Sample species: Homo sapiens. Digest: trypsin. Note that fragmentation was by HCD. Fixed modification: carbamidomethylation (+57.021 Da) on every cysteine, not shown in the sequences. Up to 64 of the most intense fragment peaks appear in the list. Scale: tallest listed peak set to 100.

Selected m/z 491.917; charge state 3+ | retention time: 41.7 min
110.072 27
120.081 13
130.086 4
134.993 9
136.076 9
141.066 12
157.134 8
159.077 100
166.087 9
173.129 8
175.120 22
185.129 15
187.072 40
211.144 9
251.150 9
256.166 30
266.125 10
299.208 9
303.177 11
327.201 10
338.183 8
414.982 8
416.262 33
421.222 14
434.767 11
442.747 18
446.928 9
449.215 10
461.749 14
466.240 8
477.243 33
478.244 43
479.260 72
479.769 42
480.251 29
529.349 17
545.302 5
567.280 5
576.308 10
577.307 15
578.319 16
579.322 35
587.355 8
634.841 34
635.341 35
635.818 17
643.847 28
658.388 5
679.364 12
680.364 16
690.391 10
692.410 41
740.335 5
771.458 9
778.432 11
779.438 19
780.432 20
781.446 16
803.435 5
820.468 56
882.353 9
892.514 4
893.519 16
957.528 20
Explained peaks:
y1 +R 175.120
y2 +Q 303.177
y3 +L 416.262
y4 +L 529.349
y5 +Y 692.410
y6 +Q 820.468
y7 +H 957.528
y9^2 +SI 579.322
y10^2 +E 643.847
y11^2 +A 679.364
b2 +DA 187.072
y6-NH3 803.435
y10-H2O^2 634.841
a2 159.077
internal-IH 251.150
internal-HQ 266.125
internal-SIH 338.183
internal-SIHQ 466.240
immonium H 110.072
immonium Y 136.076
y10-H2O^2 iso1 635.341
Shortlist:
  DAESIHQYLLQR selected as M+1 (strong, 90%)
Mods: none
Chemical formula: C64H101N19O21
Calculated monoisotopic mass: 1471.7419 Da
Explained intensity: 46%
Precursor neutral mass: 1472.729 Da (M+1 peak)